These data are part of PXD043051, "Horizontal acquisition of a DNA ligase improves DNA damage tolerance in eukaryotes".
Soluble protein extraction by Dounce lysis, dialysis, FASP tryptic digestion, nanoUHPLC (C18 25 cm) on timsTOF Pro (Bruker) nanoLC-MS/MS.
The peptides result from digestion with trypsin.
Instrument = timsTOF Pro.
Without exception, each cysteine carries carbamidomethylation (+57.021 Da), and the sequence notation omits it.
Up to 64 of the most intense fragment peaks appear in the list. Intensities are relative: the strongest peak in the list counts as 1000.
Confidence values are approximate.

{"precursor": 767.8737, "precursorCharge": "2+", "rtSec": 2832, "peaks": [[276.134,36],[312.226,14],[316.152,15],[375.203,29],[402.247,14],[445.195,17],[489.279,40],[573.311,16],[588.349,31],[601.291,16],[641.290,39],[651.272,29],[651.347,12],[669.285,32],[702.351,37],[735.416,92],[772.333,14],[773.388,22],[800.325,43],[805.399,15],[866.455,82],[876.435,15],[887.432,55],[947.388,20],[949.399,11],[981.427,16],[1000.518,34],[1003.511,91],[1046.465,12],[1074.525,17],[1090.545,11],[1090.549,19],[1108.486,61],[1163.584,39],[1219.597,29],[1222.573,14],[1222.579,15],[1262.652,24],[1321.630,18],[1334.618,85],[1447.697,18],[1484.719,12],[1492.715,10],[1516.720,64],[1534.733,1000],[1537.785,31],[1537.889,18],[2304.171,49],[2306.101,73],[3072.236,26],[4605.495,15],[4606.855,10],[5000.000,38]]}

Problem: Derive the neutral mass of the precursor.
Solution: Result 1533.733 Da; calc: (m/z − 1.00728) × 2.

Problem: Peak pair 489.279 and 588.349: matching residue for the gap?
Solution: The peaks are 99.070 apart, matching valine (V) with residue mass 99.068.

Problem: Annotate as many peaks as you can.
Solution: y3 +INR 402.247 | y4 +S 489.279 | y5 +V 588.349 | y6 +F 735.416 | y7 +M 866.455 | y8 +H 1003.511 | y9 +S 1090.545 | y10 +E 1219.597 | y11 +D 1334.618 | y12 +I 1447.697 | b3 +SID 316.152 | b4 +E 445.195 | b6 +SH 669.285 | b7 +M 800.325 | b8 +F 947.388 | b9 +V 1046.465 | y10-H2O(2+) 601.291 | b6-H2O 651.272 | a6 641.290 | a7 772.333 | p 1534.733

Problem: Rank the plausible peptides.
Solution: SIDESHMFVSINR (very strong, 99%)